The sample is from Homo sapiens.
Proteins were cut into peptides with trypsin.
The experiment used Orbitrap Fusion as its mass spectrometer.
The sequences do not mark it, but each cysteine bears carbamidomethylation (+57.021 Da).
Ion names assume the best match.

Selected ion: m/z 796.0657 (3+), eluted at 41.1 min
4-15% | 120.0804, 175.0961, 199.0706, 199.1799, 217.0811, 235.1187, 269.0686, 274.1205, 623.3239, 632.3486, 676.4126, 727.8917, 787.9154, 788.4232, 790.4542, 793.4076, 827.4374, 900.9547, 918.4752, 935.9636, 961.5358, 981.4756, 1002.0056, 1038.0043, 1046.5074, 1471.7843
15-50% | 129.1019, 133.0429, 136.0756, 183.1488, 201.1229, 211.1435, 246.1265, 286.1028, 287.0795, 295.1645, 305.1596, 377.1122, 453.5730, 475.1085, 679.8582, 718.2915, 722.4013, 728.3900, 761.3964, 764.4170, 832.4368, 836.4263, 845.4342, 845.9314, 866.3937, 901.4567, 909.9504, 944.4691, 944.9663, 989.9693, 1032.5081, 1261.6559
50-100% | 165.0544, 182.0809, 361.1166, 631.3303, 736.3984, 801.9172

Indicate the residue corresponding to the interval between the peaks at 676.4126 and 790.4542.
The match is asparagine (N): gap 114.0416, residue mass 114.0429.

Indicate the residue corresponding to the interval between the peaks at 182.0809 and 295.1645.
The gap is 113.0836, which matches leucine or isoleucine (L/I), residue mass 113.0841.

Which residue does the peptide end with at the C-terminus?
The residue is tyrosine (Y).

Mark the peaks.
182.0809 y1 +Y
295.1645 y2 +L
676.4126 b6
790.4542 b7 +N
1261.6559 b11
631.3303 b11^2
679.8582 b12^2 +P
1471.7843 b13 +L
736.3984 b13^2
801.9172 b14^2 +M
845.4342 b15^2 +S
909.9504 b16^2 +E
989.9693 b17^2 +C
1046.5074 b18^2 +L
727.8917 b13-17^2
793.4076 b14-17^2
836.4263 b15-18^2
900.9547 b16-18^2
1038.0043 b18-17^2
183.1488 PL-28 internal
199.0706 SE-18 internal
211.1435 PL internal
217.0811 SE internal
235.1187 PH internal
246.1265 CL-28 internal
274.1205 CL internal
377.1122 SEC internal
718.2915 PLMSEC internal
133.0429 C(cam) immonium
136.0756 Y immonium
728.3900 b13-17^2+i
845.9314 b15^2+i

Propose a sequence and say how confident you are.
* KTPHLVNLNEDPLMSECLLY - secure, 99%

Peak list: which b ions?
b6, b7, b11, b12, b13, b14, b15, b16, b17 and b18.

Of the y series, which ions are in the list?
y1 and y2.

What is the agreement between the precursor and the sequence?
Calculated m/z 796.0642 implies an error of +1.8 ppm.